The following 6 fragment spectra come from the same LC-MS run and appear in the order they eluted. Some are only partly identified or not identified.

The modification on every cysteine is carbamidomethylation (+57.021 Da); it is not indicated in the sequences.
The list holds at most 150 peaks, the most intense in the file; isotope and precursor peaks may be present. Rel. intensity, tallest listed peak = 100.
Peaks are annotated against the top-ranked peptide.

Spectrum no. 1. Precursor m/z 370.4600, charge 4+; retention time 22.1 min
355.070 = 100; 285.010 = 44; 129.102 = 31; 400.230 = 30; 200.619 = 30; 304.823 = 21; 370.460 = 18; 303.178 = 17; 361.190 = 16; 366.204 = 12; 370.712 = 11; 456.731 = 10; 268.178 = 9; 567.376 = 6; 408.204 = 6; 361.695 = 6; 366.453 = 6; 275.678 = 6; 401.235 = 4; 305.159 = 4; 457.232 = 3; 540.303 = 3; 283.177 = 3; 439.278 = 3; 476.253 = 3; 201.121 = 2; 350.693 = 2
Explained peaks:
* 303.18 = y3 +AGR
* 400.23 = y4 +P
* 200.62 = y4++
* 350.69 = y7++ +GDK
* 408.20 = y8++ +D
* 456.73 = y9++ +P
* 304.82 = y9+++
* 439.28 = b4
* 567.38 = b5 +K
* 476.25 = b9++
* 540.30 = b10++ +K
* 268.18 = b2-NH3
* 275.68 = b5-NH3++
* 366.20 = prec-NH3++++
* 370.46 = prec++++
* 283.18 = internal PGK
* 201.12 = y4++ isotope
* 305.16 = y9+++ isotope
* 366.45 = prec-NH3++++ isotope
* 370.71 = prec++++ isotope
* 401.24 = y4 isotope
* 457.23 = y9++ isotope
Ranked matches:
1. KRPGKPDGDKPAGR [99%]
Mods: none; From protein: Pseudouridine synthase (rluB, A0A140FWP7); Protein positions: 335-348; Order taken from the database: K1-G4, G8-D9, A12-R14

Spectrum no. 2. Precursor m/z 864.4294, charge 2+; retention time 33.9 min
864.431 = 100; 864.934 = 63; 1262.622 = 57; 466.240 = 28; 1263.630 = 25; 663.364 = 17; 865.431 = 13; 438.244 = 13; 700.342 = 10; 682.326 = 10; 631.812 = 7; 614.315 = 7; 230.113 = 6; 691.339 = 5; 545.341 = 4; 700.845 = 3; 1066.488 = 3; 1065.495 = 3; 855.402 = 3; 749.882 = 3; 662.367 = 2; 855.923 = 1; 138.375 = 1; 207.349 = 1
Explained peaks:
* 663.36 = y5
* 1066.49 = y9
* 1262.62 = y11 +PV
* 631.81 = y11++
* 700.34 = y12++ +H
* 749.88 = y13++ +V
* 230.11 = b2 +TQ
* 466.24 = b4 +VH
* 662.37 = b6 +PV
* 1065.50 = b10
* 691.34 = y12-H2O++
* 438.24 = a4
* 855.92 = prec-NH3++
* 864.43 = prec++
* 700.85 = y12++ isotope
* 864.93 = prec++ isotope
* 865.43 = prec++ 2nd isotope
* 1263.63 = y11 isotope
Ranked matches:
1. TQVHPVSSNDHIHTR [90%]
Mods: none; From protein: Deoxyguanosinetriphosphate triphosphohydrolase-like protein (dgt, Q88L33); Protein positions: 47-61; Order taken from the database: T1-Q2, P5-V6, S7-D10, H11-R15

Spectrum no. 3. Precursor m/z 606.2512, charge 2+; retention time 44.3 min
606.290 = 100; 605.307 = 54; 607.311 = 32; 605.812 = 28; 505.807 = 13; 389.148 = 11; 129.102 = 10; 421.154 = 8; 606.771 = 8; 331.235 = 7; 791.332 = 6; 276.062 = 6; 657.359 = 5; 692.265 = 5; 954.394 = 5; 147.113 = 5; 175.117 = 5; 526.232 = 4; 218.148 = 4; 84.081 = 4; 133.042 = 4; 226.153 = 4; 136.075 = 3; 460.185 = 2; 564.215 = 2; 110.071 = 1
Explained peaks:
* 175.12 = y1 +R
* 564.22 = y4 +DNC
* 692.27 = y5 +Q
* 791.33 = y6 +V
* 954.39 = y7 +Y
* 526.23 = y8++ +P
* 421.15 = b3 +CPY
* 133.04 = a1
* 136.08 = imm. Y
Ranked matches:
1. CPYVQDNCR [99%]
Mods: only the fixed ones; From protein: ABC-type dipeptide transporter (dppD, Q88PH1); Protein positions: 289-297; Order taken from the database: D6-C8

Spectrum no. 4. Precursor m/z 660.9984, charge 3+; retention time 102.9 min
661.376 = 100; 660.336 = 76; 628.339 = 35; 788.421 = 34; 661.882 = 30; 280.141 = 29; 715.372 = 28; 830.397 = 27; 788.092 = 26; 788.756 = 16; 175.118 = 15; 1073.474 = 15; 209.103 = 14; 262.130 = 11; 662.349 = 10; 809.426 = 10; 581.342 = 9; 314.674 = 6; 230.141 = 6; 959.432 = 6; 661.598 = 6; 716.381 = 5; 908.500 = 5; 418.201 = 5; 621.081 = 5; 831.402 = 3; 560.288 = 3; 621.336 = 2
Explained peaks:
* 175.12 = y1 +R
* 418.20 = y3 +NE
* 628.34 = y5 +PI
* 314.67 = y5++
* 715.37 = y6 +S
* 830.40 = y7 +D
* 959.43 = y8 +E
* 1073.47 = y9 +N
* 581.34 = b6
* 809.43 = b8 +PM
* 908.50 = b9 +V
* 716.38 = y6 isotope
* 831.40 = y7 isotope
Ranked matches:
1. APNAKVPMVNEDSPINER [75%]
2. APNAKVPMVNEDSPLNER [25%]

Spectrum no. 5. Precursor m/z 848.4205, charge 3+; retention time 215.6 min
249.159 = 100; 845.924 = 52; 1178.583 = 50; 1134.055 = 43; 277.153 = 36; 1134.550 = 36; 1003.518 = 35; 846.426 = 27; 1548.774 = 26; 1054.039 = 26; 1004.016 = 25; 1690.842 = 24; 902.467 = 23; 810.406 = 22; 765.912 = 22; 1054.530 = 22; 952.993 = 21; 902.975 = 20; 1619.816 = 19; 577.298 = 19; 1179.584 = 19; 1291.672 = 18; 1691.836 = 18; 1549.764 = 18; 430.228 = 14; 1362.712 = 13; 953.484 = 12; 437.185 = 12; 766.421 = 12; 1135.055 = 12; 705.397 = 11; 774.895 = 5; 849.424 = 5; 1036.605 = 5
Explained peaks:
* 430.23 = y4
* 577.30 = y5 +F
* 705.40 = y6 +K
* 1178.58 = y10
* 1291.67 = y11 +I
* 1362.71 = y12 +A
* 1548.77 = y14 +GE
* 774.90 = y14++
* 1619.82 = y15 +A
* 810.41 = y15++
* 1690.84 = y16 +A
* 845.92 = y16++
* 902.47 = y17++ +I
* 952.99 = y18++ +T
* 1003.52 = y19++ +T
* 1054.04 = y20++ +T
* 1134.06 = y21++ +C
* 277.15 = b2 +IY
* 437.19 = b3 +C
* 249.16 = a2
* 846.43 = y16++ isotope
* 902.98 = y17++ isotope
* 1004.02 = y19++ isotope
* 1134.55 = y21++ isotope
* 1135.06 = y21++ 2nd isotope
* 1179.58 = y10 isotope
* 1549.76 = y14 isotope
* 1691.84 = y16 isotope
Ranked matches:
1. IYCTTTIAAGEAICEALKFGPEK [99%]
Mods: only the fixed ones; From protein: Carbamoyl phosphate synthase large chain (carB, Q88DU6); Protein positions: 1037-1059; Order taken from the database: I1-Y2, G10-E11, C14-L17, G20-K23

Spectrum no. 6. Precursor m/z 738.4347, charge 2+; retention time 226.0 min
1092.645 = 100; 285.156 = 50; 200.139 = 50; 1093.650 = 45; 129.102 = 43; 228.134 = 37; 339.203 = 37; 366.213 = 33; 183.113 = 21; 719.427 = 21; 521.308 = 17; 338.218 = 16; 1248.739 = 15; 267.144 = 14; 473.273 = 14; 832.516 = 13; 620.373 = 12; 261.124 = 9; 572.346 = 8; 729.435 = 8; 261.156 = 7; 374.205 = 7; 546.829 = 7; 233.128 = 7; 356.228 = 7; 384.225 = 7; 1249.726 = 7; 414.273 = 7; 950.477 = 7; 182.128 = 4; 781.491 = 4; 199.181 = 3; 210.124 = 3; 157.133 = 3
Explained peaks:
* 261.16 = y2 +NK
* 521.31 = y4 +FL
* 620.37 = y5 +V
* 832.52 = y7 +IV
* 1092.65 = y9 +PY
* 546.83 = y9++
* 1248.74 = y11 +GV
* 228.13 = b2 +QV
* 285.16 = b3 +G
* 384.23 = b4 +V
* 129.10 = y1-H2O
* 356.23 = y3-H2O
* 210.12 = b2-H2O
* 267.14 = b3-H2O
* 366.21 = b4-H2O
* 200.14 = a2
* 729.44 = prec-H2O++
* 233.13 = internal PY-CO
* 261.12 = internal PY
* 374.21 = internal PYI
* 473.27 = internal VPYI
* 572.35 = internal PYIVV
* 1093.65 = y9 isotope
Ranked matches:
1. QVGVPYIVVFLNK [99%]
Mods: none; Order taken from the database: Q1-V2, P5-Y6, I7-V8, F10-L11, N12-K13

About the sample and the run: The specimen is from Pseudomonas putida KT2440. Experimental condition: strain: PaW85 (KT2440 isogenic); material: whole cells; genotype: truA deletion; medium: M9 glucose + casamino acids; time: mid-log phase. Digestion was done with trypsin. Tandem mass spectra were obtained on LTQ Orbitrap XL.